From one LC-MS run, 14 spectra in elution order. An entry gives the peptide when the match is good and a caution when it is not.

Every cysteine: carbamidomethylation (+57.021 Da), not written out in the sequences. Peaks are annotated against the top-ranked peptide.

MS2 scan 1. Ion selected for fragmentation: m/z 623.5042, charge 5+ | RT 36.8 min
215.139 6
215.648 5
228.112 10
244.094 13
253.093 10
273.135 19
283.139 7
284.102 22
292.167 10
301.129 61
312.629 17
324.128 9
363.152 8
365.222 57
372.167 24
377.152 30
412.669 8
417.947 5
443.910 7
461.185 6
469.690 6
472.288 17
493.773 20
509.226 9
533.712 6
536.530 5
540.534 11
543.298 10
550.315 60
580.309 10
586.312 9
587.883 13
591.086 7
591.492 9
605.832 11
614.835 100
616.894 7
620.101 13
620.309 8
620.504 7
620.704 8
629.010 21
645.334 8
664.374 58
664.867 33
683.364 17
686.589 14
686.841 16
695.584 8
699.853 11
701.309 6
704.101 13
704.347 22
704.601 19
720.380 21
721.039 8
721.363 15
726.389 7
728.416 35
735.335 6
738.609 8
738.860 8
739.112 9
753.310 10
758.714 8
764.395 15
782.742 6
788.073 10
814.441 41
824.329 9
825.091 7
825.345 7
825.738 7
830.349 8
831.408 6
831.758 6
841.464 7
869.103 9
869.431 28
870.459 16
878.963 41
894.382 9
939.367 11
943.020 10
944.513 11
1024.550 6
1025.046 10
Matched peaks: int(HD) at 253.09, a2 at 273.14, int(YK) at 292.17, b2 at 301.13, b5(2+) at 312.63, int(AHD) at 324.13, y6(2+) at 365.22, b3 at 372.17, b6(2+) at 377.15, b7(2+) at 412.67, b8(2+) at 469.69, y4 at 472.29, y8(2+) at 493.77, b4 at 509.23, y14(3+) at 543.30, y9(2+) at 550.32, y15(3+) at 586.31, y10-H2O(2+) at 605.83, y10(2+) at 614.84, p-NH3(5+) at 620.10, y16(3+) at 629.01, y11(2+) at 664.37, y17(3+) at 683.36, y12(2+) at 728.42, y14(2+) at 814.44, b7 at 824.33, y7-NH3 at 841.46, y22(3+) at 869.10, y15-NH3(2+) at 870.46, y15(2+) at 878.96, y16(2+) at 943.02, y17(2+) at 1024.55, y17(2+) isotope at 1025.05
Leading candidate: YHAHDEANQYKEGDKVEIQETRPLSR (prob. 0.99)

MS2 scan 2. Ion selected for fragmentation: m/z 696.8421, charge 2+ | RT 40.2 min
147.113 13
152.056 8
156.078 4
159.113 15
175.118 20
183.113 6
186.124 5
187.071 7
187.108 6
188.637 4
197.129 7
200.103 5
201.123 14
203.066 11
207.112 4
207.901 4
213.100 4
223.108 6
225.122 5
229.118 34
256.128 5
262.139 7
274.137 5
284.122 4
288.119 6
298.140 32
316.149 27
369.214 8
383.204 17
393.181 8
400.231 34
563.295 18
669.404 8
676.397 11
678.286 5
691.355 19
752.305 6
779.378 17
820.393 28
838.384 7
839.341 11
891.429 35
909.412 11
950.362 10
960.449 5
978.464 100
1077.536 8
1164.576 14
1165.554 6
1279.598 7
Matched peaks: int(SV-CO) at 159.11, y1 at 175.12, int(SV) at 187.11, a2 at 201.12, int(DS) at 203.07, b2 at 229.12, int(SVS-H2O) at 256.13, int(SVS) at 274.14, int(SAE) at 288.12, b3-H2O at 298.14, b3 at 316.15, y4-NH3 at 383.20, y4 at 400.23, y5 at 563.30, y6 at 691.36, y7 at 820.39, y8 at 891.43, y9-H2O at 960.45, y9 at 978.46, y10 at 1077.54, y11 at 1164.58, y12 at 1279.60
Leading candidate: LDSVSAEQYPGAR (prob. 0.99)

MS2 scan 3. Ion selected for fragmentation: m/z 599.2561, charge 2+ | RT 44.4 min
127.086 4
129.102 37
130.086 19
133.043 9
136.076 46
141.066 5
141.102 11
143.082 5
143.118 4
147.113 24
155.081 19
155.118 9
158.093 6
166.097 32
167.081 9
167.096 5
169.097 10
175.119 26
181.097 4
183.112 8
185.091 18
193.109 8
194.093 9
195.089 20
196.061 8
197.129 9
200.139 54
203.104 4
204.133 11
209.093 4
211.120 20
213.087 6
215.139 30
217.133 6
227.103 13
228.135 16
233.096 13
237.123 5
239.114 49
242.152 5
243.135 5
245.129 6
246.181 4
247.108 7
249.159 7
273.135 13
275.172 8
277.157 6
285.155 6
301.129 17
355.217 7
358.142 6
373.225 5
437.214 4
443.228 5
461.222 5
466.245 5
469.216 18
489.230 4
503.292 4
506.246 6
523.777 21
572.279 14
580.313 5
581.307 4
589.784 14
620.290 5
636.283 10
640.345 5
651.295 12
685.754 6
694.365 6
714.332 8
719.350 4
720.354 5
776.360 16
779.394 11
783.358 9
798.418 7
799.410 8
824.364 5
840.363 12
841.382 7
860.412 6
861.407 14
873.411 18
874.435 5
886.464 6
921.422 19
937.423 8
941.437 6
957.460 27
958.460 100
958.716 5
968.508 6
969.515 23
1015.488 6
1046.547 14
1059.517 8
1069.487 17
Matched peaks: y1-NH3 at 158.09, y1 at 175.12, a2 at 233.10, b3 at 358.14, y8-CH4SO(2+) at 437.21, y8(2+) at 469.22, y5-CH4SO at 572.28, y5 at 636.28, y6-CH4SO at 719.35, y6 at 783.36, y7 at 840.36, y8 at 937.42
Leading candidate: EMPGFGEQM(+15.99)R (prob. 0.90)

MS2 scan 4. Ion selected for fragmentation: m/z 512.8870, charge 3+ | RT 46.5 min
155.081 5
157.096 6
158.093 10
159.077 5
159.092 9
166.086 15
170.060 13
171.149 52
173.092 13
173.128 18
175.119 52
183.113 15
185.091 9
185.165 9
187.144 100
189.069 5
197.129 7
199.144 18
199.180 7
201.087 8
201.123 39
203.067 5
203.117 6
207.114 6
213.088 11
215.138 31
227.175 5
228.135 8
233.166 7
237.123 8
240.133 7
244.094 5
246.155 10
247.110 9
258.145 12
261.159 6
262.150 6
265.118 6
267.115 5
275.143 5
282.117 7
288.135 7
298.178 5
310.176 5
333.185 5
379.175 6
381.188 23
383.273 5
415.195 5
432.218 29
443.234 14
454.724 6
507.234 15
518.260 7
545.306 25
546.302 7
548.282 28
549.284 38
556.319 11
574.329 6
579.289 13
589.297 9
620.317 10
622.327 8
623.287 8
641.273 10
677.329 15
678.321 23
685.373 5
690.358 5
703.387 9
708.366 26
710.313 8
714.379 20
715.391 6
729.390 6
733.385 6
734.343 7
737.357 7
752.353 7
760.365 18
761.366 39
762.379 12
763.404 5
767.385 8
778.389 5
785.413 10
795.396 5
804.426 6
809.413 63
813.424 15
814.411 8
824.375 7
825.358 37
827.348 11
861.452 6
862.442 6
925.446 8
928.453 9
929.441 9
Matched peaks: y2-H2O at 258.15, b3 at 282.12, b4 at 381.19, y5 at 579.29, b6 at 641.27, y6 at 710.31, y7 at 825.36, b8 at 827.35
Leading candidate: HGSVMEADMATMEK (prob. 0.90)

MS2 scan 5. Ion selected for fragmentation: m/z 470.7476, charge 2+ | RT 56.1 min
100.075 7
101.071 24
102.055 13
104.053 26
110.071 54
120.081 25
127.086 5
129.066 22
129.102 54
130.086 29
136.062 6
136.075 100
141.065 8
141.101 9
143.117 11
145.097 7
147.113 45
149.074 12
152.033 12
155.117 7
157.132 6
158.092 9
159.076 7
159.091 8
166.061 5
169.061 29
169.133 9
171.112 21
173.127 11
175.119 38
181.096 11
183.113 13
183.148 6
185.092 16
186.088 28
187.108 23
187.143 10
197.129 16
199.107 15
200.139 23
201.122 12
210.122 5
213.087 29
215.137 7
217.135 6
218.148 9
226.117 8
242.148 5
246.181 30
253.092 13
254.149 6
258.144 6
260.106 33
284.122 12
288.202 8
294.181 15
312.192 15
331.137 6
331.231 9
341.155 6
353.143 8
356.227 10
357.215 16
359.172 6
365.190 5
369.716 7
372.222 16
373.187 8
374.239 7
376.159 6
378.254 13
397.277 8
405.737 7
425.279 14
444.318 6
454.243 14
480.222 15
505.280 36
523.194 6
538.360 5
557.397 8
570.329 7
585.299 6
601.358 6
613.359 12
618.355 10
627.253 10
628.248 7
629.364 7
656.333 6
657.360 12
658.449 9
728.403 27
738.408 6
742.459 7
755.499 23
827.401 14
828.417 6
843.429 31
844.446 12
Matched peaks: imm F at 120.08, y1-H2O at 129.10, y1-NH3 at 130.09, a2 at 143.12, y1 at 147.11, b2 at 171.11, y2 at 294.18, y5 at 585.30, y6 at 656.33, y8 at 827.40
Leading candidate: IGNAGSFFK (prob. 0.90)
Probable second peptide in the scan: GQPTLILAK [z=2] - b2 at 186.09, y2 at 218.15, y3 at 331.23, y4 at 444.32, y5 at 557.40, y6 at 658.45, y7 at 755.50

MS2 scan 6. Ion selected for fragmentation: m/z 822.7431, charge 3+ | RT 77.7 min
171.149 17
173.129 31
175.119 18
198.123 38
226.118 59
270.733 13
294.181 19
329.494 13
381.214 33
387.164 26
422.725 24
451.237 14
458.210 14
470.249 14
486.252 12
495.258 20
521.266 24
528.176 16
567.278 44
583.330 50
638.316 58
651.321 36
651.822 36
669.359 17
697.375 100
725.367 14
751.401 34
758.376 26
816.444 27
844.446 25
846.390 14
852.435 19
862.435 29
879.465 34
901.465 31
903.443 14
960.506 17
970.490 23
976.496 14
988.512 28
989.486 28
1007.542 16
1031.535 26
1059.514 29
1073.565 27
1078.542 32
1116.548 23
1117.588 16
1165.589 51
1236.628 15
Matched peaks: y2 at 294.18, y3 at 381.21, b8(2+) at 422.73, b9(2+) at 451.24, b5 at 470.25, y9-H2O(2+) at 495.26, b11-H2O(2+) at 521.27, y5 at 567.28, b6 at 583.33, y6 at 638.32, b14(2+) at 651.32, b14(2+) isotope at 651.82, b7 at 697.38, y7 at 751.40, a8 at 816.44, b8 at 844.45, y8-NH3 at 862.44, y8 at 879.47, b9 at 901.47, b10-H2O at 970.49, y10 at 1078.54, b12 at 1116.55, y11 at 1165.59, y12 at 1236.63
Leading candidate: RQGGALNFGSAGNASAQQLAGESFK (prob. 0.99)

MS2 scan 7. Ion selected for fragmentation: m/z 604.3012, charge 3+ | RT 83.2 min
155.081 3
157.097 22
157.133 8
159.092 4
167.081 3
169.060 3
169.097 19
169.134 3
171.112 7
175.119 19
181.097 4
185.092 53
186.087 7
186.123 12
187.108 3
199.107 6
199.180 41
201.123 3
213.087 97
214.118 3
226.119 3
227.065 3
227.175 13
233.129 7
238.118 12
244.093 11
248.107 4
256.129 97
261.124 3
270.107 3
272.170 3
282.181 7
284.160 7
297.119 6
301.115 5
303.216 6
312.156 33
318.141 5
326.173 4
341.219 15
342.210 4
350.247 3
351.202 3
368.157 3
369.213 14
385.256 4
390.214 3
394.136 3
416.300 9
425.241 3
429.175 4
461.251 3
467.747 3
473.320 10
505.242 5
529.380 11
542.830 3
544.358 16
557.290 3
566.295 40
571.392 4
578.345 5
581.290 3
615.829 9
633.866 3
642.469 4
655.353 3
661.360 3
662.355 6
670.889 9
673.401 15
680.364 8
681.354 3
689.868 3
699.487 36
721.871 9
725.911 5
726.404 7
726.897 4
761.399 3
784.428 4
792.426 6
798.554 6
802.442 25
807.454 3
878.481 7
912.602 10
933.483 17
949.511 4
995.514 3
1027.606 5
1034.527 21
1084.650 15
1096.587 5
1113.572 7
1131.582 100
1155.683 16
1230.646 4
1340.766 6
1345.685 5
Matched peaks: y1 at 175.12, b3 at 270.11, y2 at 272.17, y3 at 385.26, y12(2+) at 661.36, y13-NH3(2+) at 681.35, y13(2+) at 689.87, y7 at 807.45, y8 at 878.48, y9 at 949.51, y10 at 1096.59
Leading candidate: GDPYGPQFAAAHVDLPR (prob. 0.90)

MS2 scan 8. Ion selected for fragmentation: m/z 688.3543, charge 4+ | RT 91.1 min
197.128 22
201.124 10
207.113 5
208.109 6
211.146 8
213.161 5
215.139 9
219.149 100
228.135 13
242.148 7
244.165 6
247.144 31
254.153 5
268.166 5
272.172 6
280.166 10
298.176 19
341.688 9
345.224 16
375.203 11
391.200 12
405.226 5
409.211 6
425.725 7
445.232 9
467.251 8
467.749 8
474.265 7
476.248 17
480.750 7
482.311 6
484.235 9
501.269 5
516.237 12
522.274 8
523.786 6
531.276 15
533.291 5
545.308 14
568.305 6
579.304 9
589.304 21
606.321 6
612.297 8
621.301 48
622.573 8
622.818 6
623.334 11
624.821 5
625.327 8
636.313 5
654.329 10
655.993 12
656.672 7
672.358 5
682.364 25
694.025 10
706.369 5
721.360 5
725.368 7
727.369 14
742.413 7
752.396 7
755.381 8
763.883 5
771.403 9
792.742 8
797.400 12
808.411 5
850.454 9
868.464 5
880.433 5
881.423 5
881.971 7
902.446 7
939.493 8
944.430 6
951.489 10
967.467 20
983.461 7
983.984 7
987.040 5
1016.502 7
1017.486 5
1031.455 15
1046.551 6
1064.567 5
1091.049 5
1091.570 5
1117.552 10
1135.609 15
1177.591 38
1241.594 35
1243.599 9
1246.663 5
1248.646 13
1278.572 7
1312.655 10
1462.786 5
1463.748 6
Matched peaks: int(PV) at 197.13, int(VT) at 201.12, int(PL) at 211.15, int(TL) at 215.14, a2 at 219.15, int(VQ) at 228.14, b2 at 247.14, int(PVT-H2O) at 280.17, int(PVT) at 298.18, y6(2+) at 341.69, y3 at 345.22, b3 at 375.20, y4 at 474.27, y9-CH4SO(2+) at 484.24, y9(2+) at 516.24, y5 at 545.31, b11-H2O(2+) at 568.31, y11-CH4SO(2+) at 589.30, y11-H2O(2+) at 612.30, y11(2+) at 621.30, b13-H2O(2+) at 654.33, y19(3+) at 655.99, b6 at 672.36, y6 at 682.36, y21(3+) at 727.37, y14-NH3(2+) at 755.38, y14(2+) at 763.88, y23(3+) at 792.74, y7 at 797.40, y25(3+) at 868.46, y8-CH4SO at 880.43, y17-H2O(2+) at 902.45, y8 at 944.43, y9-CH4SO at 967.47, y19(2+) at 983.46, y9 at 1031.46, b11-H2O at 1135.61, y11-CH4SO at 1177.59, y11 at 1241.59, y12 at 1312.66
Leading candidate: FVQPVTLSGSHATLAPLSM(+15.99)DHAEGLR (prob. 0.99)

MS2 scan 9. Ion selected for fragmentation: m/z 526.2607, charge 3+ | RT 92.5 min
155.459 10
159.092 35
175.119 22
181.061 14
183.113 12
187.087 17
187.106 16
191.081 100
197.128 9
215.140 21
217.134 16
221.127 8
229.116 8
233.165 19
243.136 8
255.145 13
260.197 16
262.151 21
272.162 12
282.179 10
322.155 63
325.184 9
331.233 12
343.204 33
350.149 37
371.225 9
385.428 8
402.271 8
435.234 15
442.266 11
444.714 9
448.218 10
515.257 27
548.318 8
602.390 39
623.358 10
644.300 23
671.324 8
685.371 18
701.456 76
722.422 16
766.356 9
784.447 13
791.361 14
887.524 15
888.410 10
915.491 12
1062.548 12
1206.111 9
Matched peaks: y1 at 175.12, b2-H2O at 197.13, b2 at 215.14, y2-NH3 at 255.15, y3 at 343.20, y8(2+) at 444.71, y5 at 515.26, y6 at 644.30, y7 at 791.36, y8 at 888.41
Leading candidate: LTEIMTPFEGDAPR (prob. 0.99)
Probable second peptide in the scan: YWVTVAALK [z=2] - y2 at 260.20, y3 at 331.23, b2 at 350.15, y4 at 402.27, y6 at 602.39, y7 at 701.46

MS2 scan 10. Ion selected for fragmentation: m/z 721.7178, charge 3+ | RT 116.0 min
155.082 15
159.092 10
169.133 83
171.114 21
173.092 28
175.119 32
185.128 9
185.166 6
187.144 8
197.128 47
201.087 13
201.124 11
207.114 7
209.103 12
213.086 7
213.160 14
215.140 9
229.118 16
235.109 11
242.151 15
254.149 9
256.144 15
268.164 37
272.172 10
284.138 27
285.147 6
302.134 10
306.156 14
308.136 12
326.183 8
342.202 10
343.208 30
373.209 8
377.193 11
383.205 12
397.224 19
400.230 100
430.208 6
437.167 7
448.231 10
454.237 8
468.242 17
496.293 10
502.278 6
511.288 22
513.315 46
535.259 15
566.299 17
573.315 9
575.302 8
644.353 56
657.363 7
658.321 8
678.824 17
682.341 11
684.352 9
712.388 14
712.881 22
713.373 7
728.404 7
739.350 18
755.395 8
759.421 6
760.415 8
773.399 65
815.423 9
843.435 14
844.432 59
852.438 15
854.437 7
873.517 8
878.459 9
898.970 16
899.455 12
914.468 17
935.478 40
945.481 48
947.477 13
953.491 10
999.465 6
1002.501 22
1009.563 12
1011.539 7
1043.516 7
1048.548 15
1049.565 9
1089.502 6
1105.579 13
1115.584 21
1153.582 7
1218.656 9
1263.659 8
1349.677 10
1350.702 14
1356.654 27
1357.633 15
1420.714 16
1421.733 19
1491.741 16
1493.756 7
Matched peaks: b2 at 171.11, y1 at 175.12, b3 at 268.16, int(TAE) at 302.13, int(PAH) at 306.16, y3-NH3 at 326.18, y3 at 343.21, int(PAHA) at 377.19, y4-NH3 at 383.21, y4 at 400.23, int(PAHAA) at 448.23, y5-NH3 at 496.29, int(PVPAH) at 502.28, y5 at 513.32, int(PAHAAS) at 535.26, int(PVPAHA) at 573.32, y6 at 644.35, y7-H2O at 755.40, y7 at 773.40, y8 at 844.43, y18(2+) at 898.97, y9 at 945.48, b11 at 1048.55, b12 at 1105.58, y11 at 1115.58, b13 at 1218.66, y13 at 1349.68, y14 at 1420.71, y15 at 1491.74
Leading candidate: GLPVPAHAASFGLTAEMLGPAR (prob. 0.99)

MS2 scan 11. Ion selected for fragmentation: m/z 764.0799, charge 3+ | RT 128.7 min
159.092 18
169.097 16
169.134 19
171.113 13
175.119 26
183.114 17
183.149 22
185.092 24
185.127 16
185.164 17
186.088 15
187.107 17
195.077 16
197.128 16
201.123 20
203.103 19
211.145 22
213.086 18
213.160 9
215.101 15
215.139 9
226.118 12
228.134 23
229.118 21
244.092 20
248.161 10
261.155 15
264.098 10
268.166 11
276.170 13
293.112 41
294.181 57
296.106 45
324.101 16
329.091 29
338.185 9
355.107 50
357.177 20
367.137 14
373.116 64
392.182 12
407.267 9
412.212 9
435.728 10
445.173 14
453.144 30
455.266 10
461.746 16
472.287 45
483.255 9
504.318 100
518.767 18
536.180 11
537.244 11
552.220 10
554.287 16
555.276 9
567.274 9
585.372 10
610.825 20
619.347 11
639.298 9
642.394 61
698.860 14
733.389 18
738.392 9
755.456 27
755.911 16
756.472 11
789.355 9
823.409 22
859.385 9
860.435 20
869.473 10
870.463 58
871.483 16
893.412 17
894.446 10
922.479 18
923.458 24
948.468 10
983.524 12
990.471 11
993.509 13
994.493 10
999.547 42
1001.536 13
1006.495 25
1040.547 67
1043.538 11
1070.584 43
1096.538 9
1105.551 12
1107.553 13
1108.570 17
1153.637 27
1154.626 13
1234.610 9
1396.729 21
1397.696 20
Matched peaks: y1 at 175.12, b2 at 185.13, y4-NH3(2+) at 228.13, int(GLP) at 268.17, y2 at 276.17, int(HIS) at 338.19, b8(2+) at 412.21, y4-NH3 at 455.27, b9(2+) at 461.75, y4 at 472.29, b11(2+) at 554.29, y5 at 585.37, b12(2+) at 610.83, b6 at 619.35, y6 at 642.39, b8 at 823.41, b9 at 922.48, b10 at 993.51, y9 at 999.55, y10 at 1070.58, b11 at 1107.55
Leading candidate: LAPHISGM(+15.99)VANLAEDLGLPVTR (prob. 0.99)
Probable second peptide in the scan: ETCYEVLNELGLHNDPLFK [z=3] - y2 at 294.18, y3 at 407.27, y4 at 504.32, y6 at 733.39, y9 at 1040.55, y10 at 1153.64, y12 at 1396.73

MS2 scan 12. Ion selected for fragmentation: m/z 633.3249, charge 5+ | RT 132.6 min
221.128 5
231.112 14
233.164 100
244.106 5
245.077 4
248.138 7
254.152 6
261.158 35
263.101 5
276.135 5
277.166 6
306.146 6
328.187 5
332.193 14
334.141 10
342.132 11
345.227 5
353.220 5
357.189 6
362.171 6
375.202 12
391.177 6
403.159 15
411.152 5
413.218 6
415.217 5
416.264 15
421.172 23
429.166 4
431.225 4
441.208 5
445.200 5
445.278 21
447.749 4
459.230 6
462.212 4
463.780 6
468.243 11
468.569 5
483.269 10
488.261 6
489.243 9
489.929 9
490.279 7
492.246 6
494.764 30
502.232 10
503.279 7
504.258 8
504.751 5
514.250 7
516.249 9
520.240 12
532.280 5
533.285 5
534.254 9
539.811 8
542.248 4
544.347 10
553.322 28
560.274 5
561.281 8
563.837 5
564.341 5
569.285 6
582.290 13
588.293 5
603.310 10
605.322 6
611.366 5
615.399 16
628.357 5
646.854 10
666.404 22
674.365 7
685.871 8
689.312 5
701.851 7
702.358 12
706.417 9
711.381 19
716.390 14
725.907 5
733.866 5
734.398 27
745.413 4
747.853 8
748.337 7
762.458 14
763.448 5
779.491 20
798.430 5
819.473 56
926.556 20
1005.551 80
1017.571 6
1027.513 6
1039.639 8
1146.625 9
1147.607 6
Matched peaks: a2 at 248.14, b2 at 276.14, y5(2+) at 277.17, int(PDE) at 342.13, y3 at 345.23, y4 at 416.26, b4-NH3 at 459.23, y8(2+) at 463.78, y13(3+) at 489.93, b9-NH3(2+) at 514.25, int(PDESL) at 542.25, y5 at 553.32, y10(2+) at 563.84, y10(2+) isotope at 564.34, b10-H2O(2+) at 582.29, y11(2+) at 628.36, y6 at 666.40, y12(2+) at 685.87, int(PDESLF) at 689.31, y13(2+) at 734.40, b13-NH3(2+) at 747.85, y7-NH3 at 762.46, y7 at 779.49, y8 at 926.56, b9-NH3 at 1027.51, y9 at 1039.64
Leading candidate: QFTVFGQHVHIGCPSPDESLFLLHAIGR (prob. 0.90)
Probable second peptide in the scan: FIWGFAVIANK [z=2] - b2 at 261.16, y3 at 332.19, y4 at 445.28, b4 at 504.26, y5 at 544.35, y8 at 819.47, b9 at 1005.55

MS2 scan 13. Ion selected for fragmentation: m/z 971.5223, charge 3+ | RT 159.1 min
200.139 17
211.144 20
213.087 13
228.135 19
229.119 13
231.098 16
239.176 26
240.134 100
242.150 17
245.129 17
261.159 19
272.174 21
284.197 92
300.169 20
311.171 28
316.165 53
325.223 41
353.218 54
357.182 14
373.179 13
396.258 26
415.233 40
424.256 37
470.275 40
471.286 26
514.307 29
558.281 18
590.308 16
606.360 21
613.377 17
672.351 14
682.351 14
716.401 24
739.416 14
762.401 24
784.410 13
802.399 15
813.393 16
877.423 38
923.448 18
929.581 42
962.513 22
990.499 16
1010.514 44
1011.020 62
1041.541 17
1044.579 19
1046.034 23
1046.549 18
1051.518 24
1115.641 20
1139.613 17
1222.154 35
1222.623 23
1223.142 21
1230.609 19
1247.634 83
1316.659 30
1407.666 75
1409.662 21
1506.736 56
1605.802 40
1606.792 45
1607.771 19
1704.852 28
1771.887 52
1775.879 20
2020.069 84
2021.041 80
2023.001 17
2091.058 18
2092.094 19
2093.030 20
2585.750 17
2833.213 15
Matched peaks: int(PAA) at 240.13, b3 at 284.20, int(APF) at 316.17, int(PAAI) at 353.22, int(PAAIA) at 424.26, b4 at 470.28, y6 at 716.40, y18(2+) at 1010.51, y18(2+) isotope at 1011.02, y19(2+) at 1046.03, y9 at 1051.52, y23(2+) at 1222.15, y11-NH3 at 1230.61, y11 at 1247.63, y12 at 1407.67, y13 at 1506.74, y14 at 1605.80, y14 isotope at 1606.79, y15 at 1704.85, y16 at 1775.88, y19 at 2091.06
Leading candidate: GIIWPAAIAPFAVVVCPVGYDRNEAVK (prob. 0.90)
Probable second peptide in the scan: VAIMAFGSMVHPALTAAEQLDATVANMR [z=3] - b4 at 415.23, y5 at 590.31, y8 at 877.42, y9 at 990.50, y17 at 1771.89

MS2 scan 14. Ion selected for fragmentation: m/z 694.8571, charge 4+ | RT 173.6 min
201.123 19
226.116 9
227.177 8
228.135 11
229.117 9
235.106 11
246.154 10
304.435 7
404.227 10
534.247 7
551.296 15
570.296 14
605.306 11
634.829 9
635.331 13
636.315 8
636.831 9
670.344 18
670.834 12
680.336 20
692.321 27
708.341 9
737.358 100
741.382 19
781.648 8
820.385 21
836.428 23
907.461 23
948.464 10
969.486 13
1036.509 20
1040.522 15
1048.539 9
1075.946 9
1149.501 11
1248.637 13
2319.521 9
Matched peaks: b2 at 201.12, y4 at 534.25, b6 at 605.31, y6 at 692.32, y13-NH3(2+) at 708.34, y7 at 820.39, y10 at 1149.50
Leading candidate: SLVSSMDEVVAILALVSNQQSAETER (prob. 0.60)

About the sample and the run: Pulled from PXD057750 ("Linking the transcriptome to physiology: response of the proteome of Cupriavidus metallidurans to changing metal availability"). The biological material was derived from Cupriavidus metallidurans CH34. The protease used was trypsin. The peptide ions were fragmented by HCD; the mass spectrometer was Orbitrap Exploris 480.